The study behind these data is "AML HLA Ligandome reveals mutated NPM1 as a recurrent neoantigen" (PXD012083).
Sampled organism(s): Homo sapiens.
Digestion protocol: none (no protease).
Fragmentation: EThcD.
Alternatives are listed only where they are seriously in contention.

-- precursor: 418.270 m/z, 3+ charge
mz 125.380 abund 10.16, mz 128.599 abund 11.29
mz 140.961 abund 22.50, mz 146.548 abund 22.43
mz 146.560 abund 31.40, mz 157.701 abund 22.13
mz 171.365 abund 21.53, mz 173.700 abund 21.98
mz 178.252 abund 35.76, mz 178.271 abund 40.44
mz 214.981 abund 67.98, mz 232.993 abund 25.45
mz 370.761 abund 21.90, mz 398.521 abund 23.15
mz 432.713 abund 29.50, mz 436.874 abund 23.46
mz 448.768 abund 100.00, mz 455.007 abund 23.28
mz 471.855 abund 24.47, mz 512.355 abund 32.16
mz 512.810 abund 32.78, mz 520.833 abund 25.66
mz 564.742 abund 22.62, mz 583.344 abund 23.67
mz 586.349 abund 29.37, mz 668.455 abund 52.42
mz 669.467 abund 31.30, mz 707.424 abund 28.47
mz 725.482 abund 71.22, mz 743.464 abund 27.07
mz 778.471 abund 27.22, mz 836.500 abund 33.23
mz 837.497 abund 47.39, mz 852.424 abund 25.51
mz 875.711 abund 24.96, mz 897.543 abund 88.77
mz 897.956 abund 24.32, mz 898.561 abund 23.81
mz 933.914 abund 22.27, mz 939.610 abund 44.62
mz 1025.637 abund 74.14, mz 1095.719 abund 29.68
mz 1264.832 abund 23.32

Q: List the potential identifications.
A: IVKGPRGTLRR (confidence 0.99)

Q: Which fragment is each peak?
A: z_8^2+ = 448.768, c_5 = 512.355, z_9^2+ = 512.810, y_9^2+ = 520.833, z_5 = 586.349, c_6 = 668.455, c_7 = 725.482, z_6+1 = 743.464, c_9 = 939.610, z_9+1 = 1025.637, c_10 = 1095.719

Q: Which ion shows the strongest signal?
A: m/z 448.768, ion z_8^2+, the last 8 residues (GPRGTLRR), charge 2+.

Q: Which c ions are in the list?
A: c5, c6, c7, c9 and c10.

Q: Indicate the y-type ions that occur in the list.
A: y9.